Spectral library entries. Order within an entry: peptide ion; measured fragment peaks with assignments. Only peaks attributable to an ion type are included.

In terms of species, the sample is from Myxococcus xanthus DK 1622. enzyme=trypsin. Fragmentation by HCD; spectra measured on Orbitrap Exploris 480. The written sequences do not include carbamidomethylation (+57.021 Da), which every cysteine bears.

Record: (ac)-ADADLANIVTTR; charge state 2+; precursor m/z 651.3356
272.1249: 11 (a3)
300.1188: 34 (b3)
300.1563: 6 (int. ADL)
302.0988: 61 (int. DAD)
377.2144: 40 (y3)
415.1450: 60 (b4)
476.2850: 35 (y4)
500.2357: 8 (a5)
528.2283: 30 (b5)
589.3655: 13 (y5)
599.2656: 15 (b6)
642.8298: 5 (precursor-NH3++)
703.4089: 67 (y6)
757.4232: 7 (y7-NH3)
774.4485: 100 (y7)
887.5355: 39 (y8)
1002.5556: 50 (y9)
1073.5928: 6 (y10)
Confidence in the match: very strong

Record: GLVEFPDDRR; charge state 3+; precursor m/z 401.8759
270.1820: 4 (b3)
281.1407: 4 (y4++)
321.1531: 11 (y5-NH3++)
328.1133: 11 (int. PDD)
329.6677: 39 (y5++)
331.2197: 24 (y2)
342.2006: 5 (int. LVE)
394.6920: 6 (y6-NH3++)
446.2478: 6 (y3)
458.7175: 22 (y7-H2O++)
467.7227: 63 (y7++)
475.1844: 5 (int. FPDD)
517.2563: 100 (y8++)
640.3206: 6 (y5-H2O)
641.3031: 12 (y5-NH3)
658.3272: 6 (y5)
788.3755: 3 (y6-NH3)
805.3968: 5 (y6)
Confidence in the match: very strong

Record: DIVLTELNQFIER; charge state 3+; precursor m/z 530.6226
304.1636: 44 (y2)
328.1899: 51 (b3)
417.2464: 71 (y3)
564.3138: 100 (y4)
692.3738: 63 (y5)
806.4188: 98 (y6)
919.4999: 68 (y7)
1149.6046: 63 (y9)
Confidence in the match: very strong